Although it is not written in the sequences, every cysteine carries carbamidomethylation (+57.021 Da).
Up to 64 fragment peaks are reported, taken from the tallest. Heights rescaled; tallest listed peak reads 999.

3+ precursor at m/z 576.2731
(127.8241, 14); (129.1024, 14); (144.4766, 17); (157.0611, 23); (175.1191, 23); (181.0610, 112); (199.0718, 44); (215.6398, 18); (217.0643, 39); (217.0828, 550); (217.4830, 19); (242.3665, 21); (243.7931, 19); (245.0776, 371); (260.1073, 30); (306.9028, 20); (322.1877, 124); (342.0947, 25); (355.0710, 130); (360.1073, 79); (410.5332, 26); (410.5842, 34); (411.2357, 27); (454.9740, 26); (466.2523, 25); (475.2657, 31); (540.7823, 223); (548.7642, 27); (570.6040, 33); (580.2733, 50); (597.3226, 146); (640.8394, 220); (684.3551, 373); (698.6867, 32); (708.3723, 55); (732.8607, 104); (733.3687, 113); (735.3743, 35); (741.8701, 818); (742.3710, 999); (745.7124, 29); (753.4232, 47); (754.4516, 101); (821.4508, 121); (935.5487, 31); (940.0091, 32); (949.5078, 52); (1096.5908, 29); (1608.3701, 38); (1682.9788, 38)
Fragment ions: 175.1191 = y1 +R, 322.1877 = y2 +F, 580.2733 = y4 +EE, 708.3723 = y5 +K, 821.4508 = y6 +L, 411.2357 = y6^2, 949.5078 = y7 +Q, 475.2657 = y7^2, 540.7823 = y8^2 +M, 597.3226 = y9^2 +L, 640.8394 = y10^2 +S, 684.3551 = y11^2 +S, 741.8701 = y12^2 +D, 245.0776 = b2 +DE, 360.1073 = b3 +D, 466.2523 = y7-H2O^2, 732.8607 = y12-H2O^2, 342.0947 = b3-H2O, 217.0828 = a2, 570.6040 = p-NH3^3, 260.1073 = internal MQ, 733.3687 = y12-H2O^2 iso1, 742.3710 = y12^2 iso1
What it could be:
* DEDSSLMQLKEEFR | confident
Elemental formula: C72H115N19O28S | Monoisotopic mass: 1725.7880 Da | Precursor error: +5.5 ppm | Explained intensity: 82% | Neutral mass: 1725.797 Da | Order taken from the database: D1-E2

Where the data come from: The specimen is from Homo sapiens. Proteolysis was carried out with trypsin. Dissociation method: HCD.